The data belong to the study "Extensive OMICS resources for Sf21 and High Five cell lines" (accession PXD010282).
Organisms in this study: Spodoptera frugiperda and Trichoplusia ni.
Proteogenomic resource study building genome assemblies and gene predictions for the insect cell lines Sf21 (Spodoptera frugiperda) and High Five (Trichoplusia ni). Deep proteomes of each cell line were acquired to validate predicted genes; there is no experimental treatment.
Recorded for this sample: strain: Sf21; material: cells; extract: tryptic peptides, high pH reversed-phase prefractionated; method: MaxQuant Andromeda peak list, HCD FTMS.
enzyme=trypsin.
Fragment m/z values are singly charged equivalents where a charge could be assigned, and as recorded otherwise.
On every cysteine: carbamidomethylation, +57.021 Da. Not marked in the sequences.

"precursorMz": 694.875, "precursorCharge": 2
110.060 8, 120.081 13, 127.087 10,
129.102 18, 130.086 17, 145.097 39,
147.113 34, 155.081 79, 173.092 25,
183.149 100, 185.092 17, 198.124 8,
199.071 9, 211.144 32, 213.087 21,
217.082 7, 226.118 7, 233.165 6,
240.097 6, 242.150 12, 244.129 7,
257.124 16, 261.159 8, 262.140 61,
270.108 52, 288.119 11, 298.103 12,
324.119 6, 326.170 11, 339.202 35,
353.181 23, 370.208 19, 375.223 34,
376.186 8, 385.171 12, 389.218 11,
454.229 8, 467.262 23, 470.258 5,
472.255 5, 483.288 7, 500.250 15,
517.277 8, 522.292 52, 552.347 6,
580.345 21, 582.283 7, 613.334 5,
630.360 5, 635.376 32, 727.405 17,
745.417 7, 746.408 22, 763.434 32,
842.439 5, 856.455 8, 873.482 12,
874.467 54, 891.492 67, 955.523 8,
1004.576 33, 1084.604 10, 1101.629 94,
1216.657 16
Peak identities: [(147.113, "y1 +K"), (262.140, "y2 +D"), (375.223, "y3 +L"), (522.292, "y4 +F"), (635.376, "y5 +L"), (763.434, "y6 +Q"), (891.492, "y7 +Q"), (1004.576, "y8 +I"), (1101.629, "y9 +P"), (1216.657, "y10 +D"), (173.092, "b2 +AT"), (288.119, "b3 +D"), (385.171, "b4 +P"), (129.102, "y1-H2O"), (130.086, "y1-NH3"), (244.129, "y2-H2O"), (745.417, "y6-H2O"), (746.408, "y6-NH3"), (873.482, "y7-H2O"), (874.467, "y7-NH3"), (1084.604, "y9-NH3"), (155.081, "b2-H2O"), (270.108, "b3-H2O"), (145.097, "a2"), (183.149, "int(PI-CO)"), (185.092, "int(DP-CO)"), (199.071, "int(TD-H2O)"), (211.144, "int(PI)"), (213.087, "int(DP)"), (217.082, "int(TD)"), (233.165, "int(LF-CO)"), (242.150, "int(IQ)"), (257.124, "int(QQ)"), (261.159, "int(LF)"), (326.170, "int(DPI)"), (339.202, "int(PIQ)"), (370.208, "int(IQQ)"), (376.186, "int(FLD)"), (389.218, "int(QLF)"), (454.229, "int(DPIQ)"), (467.262, "int(PIQQ)"), (483.288, "int(IQQL)"), (517.277, "int(QQLF)"), (580.345, "int(PIQQL)"), (120.081, "immonium F")]
ID: ATDPIQQLFLDK
P(correct): 99%
Molecular formula: C63H101N15O20 | Theoretical neutral mass: 1387.7347 Da | Bonds covered: 10 of 11 | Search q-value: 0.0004 | Residues whose order the peaks leave open: A1-T2